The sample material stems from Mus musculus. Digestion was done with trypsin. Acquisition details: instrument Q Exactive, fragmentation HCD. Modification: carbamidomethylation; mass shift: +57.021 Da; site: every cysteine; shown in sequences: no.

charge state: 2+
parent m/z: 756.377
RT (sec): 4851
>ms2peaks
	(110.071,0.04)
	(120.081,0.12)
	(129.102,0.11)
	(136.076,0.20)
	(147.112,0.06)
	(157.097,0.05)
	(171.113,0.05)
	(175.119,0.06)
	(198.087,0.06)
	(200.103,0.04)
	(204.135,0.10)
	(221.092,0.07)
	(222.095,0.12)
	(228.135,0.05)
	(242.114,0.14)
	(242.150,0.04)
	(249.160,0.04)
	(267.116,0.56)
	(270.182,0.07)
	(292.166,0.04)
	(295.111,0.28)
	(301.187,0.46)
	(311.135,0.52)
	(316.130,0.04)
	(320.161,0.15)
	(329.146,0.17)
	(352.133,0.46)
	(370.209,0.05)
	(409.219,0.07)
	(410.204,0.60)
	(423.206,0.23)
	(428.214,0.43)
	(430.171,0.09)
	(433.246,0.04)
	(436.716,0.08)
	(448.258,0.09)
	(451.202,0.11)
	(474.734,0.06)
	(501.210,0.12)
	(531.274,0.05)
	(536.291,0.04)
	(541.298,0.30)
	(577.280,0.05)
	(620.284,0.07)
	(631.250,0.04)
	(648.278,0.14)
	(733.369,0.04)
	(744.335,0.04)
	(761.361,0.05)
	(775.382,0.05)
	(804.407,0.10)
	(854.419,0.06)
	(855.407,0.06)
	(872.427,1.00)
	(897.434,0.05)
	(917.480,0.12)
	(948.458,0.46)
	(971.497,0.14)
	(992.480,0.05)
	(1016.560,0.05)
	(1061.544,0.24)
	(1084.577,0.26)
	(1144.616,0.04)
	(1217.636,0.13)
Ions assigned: imm(F) 120.081, y_1-H2O 129.102, imm(Y) 136.076, y_1 147.112, y_2 204.135, a_2 267.116, GVL internal 270.182, b_2 295.111, y_3 301.187, YGV internal 320.161, b_3 352.133, a_4 423.206, PW(diox)N internal 430.171, YGVL internal 433.246, y_4 448.258, b_4 451.202, y_8 2+ 474.734, PW(diox)NA internal 501.210, y_9 2+ 531.274, PW(diox)NAF internal 648.278, y_8 948.458, y_9 1061.544, y_11 1217.636
Likeliest peptide: MYGVLPW(diox)NAFPGK, 0.85
Elemental formula: C72H102N16O18S
Theoretical neutral mass: 1510.7279 Da
Cleavages seen: 8 of 12
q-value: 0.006
Protein match: Myelin proteolipid protein (Plp1, P60202)
Location: 206-218
Taxon: Mus musculus
Observed mass: 1510.739 Da
Order taken from the database: M1-Y2, P6-A9